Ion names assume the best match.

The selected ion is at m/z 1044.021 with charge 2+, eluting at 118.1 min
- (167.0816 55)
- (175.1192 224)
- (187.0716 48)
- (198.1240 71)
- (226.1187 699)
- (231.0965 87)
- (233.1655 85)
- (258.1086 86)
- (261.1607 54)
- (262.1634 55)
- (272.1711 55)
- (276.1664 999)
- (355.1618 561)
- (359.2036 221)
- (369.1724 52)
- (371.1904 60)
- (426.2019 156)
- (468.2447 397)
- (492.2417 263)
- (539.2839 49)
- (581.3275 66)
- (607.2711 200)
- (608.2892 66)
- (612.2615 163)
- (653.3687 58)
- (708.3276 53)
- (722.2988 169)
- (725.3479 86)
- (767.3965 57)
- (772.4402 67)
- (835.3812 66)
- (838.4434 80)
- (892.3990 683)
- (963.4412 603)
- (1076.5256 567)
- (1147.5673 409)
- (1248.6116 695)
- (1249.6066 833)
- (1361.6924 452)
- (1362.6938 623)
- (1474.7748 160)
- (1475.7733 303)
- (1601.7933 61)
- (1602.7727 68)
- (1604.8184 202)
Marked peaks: y1 at 175.12, y2 at 276.17, y4 at 492.24, y5 at 607.27, y6 at 722.30, y7 at 835.38, y8 at 892.40, y9 at 963.44, y10 at 1076.53, y11 at 1147.57, y12 at 1248.61, y13 at 1361.69, y14 at 1474.77, b2 at 187.07, b3 at 258.11, b4 at 355.16, b6 at 612.26, b7 at 725.35, b7-17 at 708.33, internal PQ-28 at 198.12, internal PQ at 226.12, internal QEL at 371.19, internal APQE at 426.20, internal PQEL at 468.24, internal PQELL at 581.33, y12 M+1 at 1249.61, y13 M+1 at 1362.69, y14 M+1 at 1475.77
Possible identities:
  ADAPQELLTALAGLDDTDTR via the M+1 peak [90%]
Calculated mass: 2085.0226 Da | Bond coverage: 16 of 19 | Neutral mass: 2086.027 Da (M+1 peak)

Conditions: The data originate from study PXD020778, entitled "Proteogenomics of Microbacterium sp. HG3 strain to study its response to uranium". Material from Microbacterium sp. was analysed. Sample conditions: strain: HG3. Digest: trypsin. Measured on Q Exactive HF.